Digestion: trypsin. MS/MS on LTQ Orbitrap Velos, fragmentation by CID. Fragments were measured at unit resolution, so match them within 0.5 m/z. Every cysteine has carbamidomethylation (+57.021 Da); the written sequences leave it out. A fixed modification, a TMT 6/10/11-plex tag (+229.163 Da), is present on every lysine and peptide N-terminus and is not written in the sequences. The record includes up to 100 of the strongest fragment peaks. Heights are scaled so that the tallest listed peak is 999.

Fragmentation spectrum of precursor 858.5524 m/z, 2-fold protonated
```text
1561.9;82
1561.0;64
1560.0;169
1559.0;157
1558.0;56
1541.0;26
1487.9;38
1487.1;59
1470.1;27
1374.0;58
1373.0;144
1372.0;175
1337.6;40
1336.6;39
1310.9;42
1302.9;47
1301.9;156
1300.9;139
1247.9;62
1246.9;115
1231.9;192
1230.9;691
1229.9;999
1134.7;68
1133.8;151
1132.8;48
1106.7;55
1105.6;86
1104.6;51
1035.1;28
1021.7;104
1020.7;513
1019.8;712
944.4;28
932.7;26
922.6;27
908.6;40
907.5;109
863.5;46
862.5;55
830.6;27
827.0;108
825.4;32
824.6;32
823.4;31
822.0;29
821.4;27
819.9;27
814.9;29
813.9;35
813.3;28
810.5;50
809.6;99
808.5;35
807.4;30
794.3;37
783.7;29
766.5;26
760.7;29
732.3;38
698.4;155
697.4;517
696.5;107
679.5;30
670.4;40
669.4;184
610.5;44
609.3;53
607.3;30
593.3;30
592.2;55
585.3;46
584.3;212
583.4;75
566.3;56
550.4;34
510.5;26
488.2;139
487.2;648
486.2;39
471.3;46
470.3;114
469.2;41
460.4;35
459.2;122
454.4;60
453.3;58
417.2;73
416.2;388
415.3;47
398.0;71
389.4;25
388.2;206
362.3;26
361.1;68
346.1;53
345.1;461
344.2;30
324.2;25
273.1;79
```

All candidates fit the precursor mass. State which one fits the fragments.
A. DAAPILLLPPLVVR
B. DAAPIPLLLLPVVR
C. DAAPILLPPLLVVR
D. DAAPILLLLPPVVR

B.

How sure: confident
Explained peaks: 470.3: y4 | 583.4: y5 | 696.5: y6 | 809.6: y7 | 922.6: y8 | 1019.8: y9 | 1132.8: y10 | 1229.9: y11 | 1300.9: y12 | 1372.0: y13 | 345.1: b1 | 416.2: b2 | 487.2: b3 | 584.3: b4 | 697.4: b5 | 907.5: b7 | 1133.8: b9 | 1246.9: b10 | 469.2: b3-H2O | 388.2: a2 | 459.2: a3 | 669.4: a5 | 766.5: a6 | 417.2: b2 isotope | 471.3: y4 isotope | 488.2: b3 isotope | 585.3: b4 isotope | 698.4: b5 isotope | 810.5: y7 isotope | 908.6: b7 isotope | 1134.7: b9 isotope | 1230.9: y11 isotope | 1247.9: b10 isotope | 1373.0: y13 isotope